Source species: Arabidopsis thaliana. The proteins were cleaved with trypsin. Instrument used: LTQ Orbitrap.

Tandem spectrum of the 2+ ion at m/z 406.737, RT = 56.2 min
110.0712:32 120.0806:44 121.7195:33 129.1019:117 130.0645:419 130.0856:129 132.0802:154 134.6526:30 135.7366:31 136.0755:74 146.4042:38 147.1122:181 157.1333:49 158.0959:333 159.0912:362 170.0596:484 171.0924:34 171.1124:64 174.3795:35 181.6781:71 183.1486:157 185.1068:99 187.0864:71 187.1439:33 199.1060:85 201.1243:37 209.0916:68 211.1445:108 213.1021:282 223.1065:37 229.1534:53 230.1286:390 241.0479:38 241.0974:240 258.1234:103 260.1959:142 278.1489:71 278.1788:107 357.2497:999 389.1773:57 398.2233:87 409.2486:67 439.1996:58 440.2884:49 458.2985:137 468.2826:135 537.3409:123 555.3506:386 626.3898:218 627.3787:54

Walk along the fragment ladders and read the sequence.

Precursor neutral mass is 811.459 Da (m/z 406.737, charge state 2+).

y ions read from the C-terminal end; the starting point is water plus a proton (19.018):
y1 147.1122: +128.0944 = K
y2 260.1959: +113.0837 = L/I
y3 357.2497: +97.0538 = P
y4 458.2985: +101.0488 = T
y5 555.3506: +97.0521 = P
y6 626.3898: +71.0392 = A
The whole peptide (MH+) lies 186.08 above the last y ion, matching W

It matches WAPTPLK, which is 811.459 Da by calculation. Note that the steps do not separate L from I.

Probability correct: 0.99
Fragment ions:
357.2497 → y3
230.1286 → a2
555.3506 → y5
159.0912 → W immonium
626.3898 → y6
147.1122 → y1
183.1486 → internal-PL-CO
260.1959 → y2
458.2985 → y4
130.0856 → y1-NH3
537.3409 → y5-H2O
129.1019 → y1-H2O
211.1445 → internal-PL
278.1788 → y5++
258.1234 → b2
398.2233 → prec-NH3++
199.1060 → internal-PT
171.1124 → internal-PT-CO
440.2884 → y4-H2O